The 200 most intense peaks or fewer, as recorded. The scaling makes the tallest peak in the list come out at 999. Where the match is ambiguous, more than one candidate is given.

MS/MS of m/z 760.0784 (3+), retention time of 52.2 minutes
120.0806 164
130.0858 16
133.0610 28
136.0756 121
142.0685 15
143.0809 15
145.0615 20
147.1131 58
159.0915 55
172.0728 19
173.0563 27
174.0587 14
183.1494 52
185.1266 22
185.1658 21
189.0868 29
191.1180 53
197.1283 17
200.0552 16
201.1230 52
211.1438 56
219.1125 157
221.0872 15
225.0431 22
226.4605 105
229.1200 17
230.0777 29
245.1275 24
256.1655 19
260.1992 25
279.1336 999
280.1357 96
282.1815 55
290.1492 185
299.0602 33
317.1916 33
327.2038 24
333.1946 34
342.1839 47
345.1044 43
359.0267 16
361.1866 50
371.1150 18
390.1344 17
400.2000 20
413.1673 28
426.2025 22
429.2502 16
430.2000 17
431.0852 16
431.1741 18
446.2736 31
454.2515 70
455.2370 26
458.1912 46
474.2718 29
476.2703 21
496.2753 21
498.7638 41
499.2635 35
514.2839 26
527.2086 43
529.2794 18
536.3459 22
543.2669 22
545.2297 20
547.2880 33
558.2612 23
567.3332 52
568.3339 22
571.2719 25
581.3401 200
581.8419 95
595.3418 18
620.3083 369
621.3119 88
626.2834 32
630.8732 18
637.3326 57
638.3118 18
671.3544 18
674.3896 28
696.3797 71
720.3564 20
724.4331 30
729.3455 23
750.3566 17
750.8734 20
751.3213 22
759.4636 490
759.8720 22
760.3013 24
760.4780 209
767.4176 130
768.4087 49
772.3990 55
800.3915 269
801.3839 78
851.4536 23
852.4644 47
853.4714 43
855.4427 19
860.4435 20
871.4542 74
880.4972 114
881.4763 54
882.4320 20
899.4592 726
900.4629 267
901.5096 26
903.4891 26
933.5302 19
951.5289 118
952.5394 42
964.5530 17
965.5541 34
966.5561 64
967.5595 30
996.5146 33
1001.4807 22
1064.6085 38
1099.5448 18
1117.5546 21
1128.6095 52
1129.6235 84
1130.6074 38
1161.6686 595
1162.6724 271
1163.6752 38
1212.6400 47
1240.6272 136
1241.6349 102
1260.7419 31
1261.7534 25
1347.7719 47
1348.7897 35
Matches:
- FAAALNDDLSVPIALAEIHAAR (confidence 0.99)
Mods: none
Chemical formula: C102H164N28O31
Error: +0.7 ppm
Intensity explained: 31%
Bond coverage: 15 of 21
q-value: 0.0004
Precursor neutral mass: 2277.213 Da
Fragment matches:
  1161.6686 y11
  1162.6724 y11 isotope
  581.3401 y11++
  290.1492 b3
  120.0806 F immonium
  219.1125 b2
  767.4176 y7
  951.5289 y9
  880.4972 y8
  581.8419 y11++ isotope
  696.3797 y6
  454.2515 y4
  282.1815 int(PIA)
  191.1180 a2
  567.3332 y5
  361.1866 b4
  1347.7719 y13
  345.1044 int(NDD)
  952.5394 y9 isotope
  1064.6085 y10
  1163.6752 y11 2nd isotope
  317.1916 y3
  446.2736 a5
  1260.7419 y12
  474.2718 b5
  674.3896 y13++
  1261.7534 y12 isotope
  327.2038 int(AAAL)
  568.3339 y5 isotope
  476.2703 y9++
  1117.5546 b11
  256.1655 int(AAL)
  933.5302 y9-H2O
  630.8732 y12++
  1099.5448 b11-H2O
  431.1741 int(DDLS)
  595.3418 int(PIALAE)

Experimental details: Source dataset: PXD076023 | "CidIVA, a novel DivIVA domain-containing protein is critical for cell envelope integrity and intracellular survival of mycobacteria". Conditions of this sample: organism: Mycobacterium smegmatis; material: cell lysate immunoprecipitate; treatment: anti-FLAG pull-down; time: 12 h growth. enzyme=trypsin. Recorded with HCD fragmentation (instrument: orbitrap).